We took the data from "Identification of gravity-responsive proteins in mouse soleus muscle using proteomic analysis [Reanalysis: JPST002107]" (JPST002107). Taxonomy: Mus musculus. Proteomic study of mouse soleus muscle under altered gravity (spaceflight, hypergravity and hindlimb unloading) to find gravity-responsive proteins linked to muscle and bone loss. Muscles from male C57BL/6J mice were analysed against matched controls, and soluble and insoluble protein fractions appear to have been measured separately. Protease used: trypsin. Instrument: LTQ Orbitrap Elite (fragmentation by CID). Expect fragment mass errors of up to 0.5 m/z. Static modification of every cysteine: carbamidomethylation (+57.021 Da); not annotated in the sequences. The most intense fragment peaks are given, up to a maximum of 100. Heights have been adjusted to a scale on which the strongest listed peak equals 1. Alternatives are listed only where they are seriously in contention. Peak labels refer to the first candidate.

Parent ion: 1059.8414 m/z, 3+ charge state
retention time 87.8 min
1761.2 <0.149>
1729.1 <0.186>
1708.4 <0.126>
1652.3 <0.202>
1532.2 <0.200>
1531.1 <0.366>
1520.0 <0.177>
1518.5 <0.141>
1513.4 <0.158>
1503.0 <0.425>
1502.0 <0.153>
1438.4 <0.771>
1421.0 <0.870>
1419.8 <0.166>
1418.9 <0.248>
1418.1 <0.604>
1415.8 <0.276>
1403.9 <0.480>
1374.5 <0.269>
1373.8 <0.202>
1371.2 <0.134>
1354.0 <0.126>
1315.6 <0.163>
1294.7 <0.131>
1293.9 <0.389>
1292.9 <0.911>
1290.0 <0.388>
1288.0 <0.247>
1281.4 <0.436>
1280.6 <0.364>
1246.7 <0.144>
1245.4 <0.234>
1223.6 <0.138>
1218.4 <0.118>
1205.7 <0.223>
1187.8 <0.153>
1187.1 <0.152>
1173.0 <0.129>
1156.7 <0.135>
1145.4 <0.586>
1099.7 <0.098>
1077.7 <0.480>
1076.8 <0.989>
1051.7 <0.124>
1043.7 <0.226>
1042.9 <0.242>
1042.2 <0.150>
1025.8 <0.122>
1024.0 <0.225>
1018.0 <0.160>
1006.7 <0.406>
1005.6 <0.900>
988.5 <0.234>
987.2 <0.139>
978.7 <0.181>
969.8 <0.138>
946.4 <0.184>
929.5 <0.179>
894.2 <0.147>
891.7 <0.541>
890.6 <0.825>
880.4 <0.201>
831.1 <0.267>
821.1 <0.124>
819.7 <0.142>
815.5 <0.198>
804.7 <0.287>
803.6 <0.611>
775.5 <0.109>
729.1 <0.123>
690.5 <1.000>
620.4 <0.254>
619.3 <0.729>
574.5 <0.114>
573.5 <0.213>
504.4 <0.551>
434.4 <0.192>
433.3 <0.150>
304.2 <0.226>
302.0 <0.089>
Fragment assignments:
* 304.2 = y2+ +ER
* 433.3 = y3+ +E
* 504.4 = y4+ +A
* 619.3 = y5+ +D
* 803.6 = y7+ +LA
* 890.6 = y8+ +S
* 1005.6 = y9+ +D
* 1076.8 = y10+ +A
* 1205.7 = y11+ +E
* 1292.9 = y12+ +S
* 1421.0 = y13+ +Q
* 1520.0 = y14+ +V
* 1761.2 = y16+ +LQ
* 819.7 = b7+
* 1290.0 = b11+
* 1418.1 = b12+ +Q
* 1531.1 = b13+ +L
* 987.2 = b17++
* 1051.7 = b18++ +E
* 1280.6 = b23++
* 1187.8 = y11-H2O+
* 821.1 = b14-H2O++
* 1042.9 = b18-H2O++
* 690.5 = y6+ or b6+
* 620.4 = y5+ isotope
* 804.7 = y7+ isotope
* 891.7 = y8+ isotope
* 1006.7 = y9+ isotope
* 1077.7 = y10+ isotope
* 1293.9 = y12+ isotope
* 1418.9 = b12+ isotope
* 1532.2 = b13+ isotope
Potential peptides:
1. MVALM[+15.9949]QEKNDLQLQVQSEADSLADAEER (prob. 60%)
2. M[+15.9949]VALMQEKNDLQLQVQSEADSLADAEER (prob. 40%)
Neutral mass: 3176.502 Da